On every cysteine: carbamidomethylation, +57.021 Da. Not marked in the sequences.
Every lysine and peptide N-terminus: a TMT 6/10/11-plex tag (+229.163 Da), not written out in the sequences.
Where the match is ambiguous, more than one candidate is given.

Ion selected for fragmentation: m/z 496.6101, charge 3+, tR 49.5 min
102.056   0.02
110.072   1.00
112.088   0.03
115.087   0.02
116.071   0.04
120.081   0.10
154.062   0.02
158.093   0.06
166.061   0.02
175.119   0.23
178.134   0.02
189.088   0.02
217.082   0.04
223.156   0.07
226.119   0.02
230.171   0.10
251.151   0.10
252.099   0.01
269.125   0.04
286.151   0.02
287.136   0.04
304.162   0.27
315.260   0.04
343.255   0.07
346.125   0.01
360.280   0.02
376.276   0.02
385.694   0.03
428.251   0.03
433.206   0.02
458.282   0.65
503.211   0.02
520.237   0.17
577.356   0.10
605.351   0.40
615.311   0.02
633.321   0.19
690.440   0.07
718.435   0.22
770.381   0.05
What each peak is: y1 +R = 175.119, y2 +E = 304.162, y3 +E = 433.206, y4 +S = 520.237, y5 +L = 633.321, y6 +H = 770.381, y6^2 = 385.694, b1 +I = 343.255, b2 +D = 458.282, b3 +F = 605.351, b4 +L = 718.435, b5^2 +H = 428.251, y1-NH3 = 158.093, y2-H2O = 286.151, y2-NH3 = 287.136, y4-NH3 = 503.211, y5-H2O = 615.311, a1 = 315.260, a3 = 577.356, a4 = 690.440, internal SE-CO = 189.088, internal SE = 217.082, internal LH-CO = 223.156, internal LH = 251.151, internal SEE = 346.125, imm. E = 102.056, imm. H = 110.072, imm. R-NH3 = 112.088, imm. F = 120.081, whole tag = 230.171
Candidates:
1) IDFLHLSEER, probability 0.99
Modifications: only the fixed ones | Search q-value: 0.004 | Protein match: Histone-lysine N-methyltransferase Smyd1 (Smyd1, P97443) | Position in protein: 253-262 | Specificity: one end was not made by the enzyme | Residues whose order the peaks leave open: none

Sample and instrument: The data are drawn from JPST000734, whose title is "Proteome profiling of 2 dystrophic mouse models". The sample under study is from Mus musculus. Recorded for this sample: strain: C57BL/6 background; material: tibialis anterior muscle; health: mixed: healthy and Duchenne muscular dystrophy models; time: 80 weeks of age; multiplexed genotypes: wild type, mdx, mdx52 (3 mice each); fraction: IEF fraction 56. Proteins were proteolysed with trypsin. The instrument in this experiment was Q Exactive; ions were fragmented by HCD.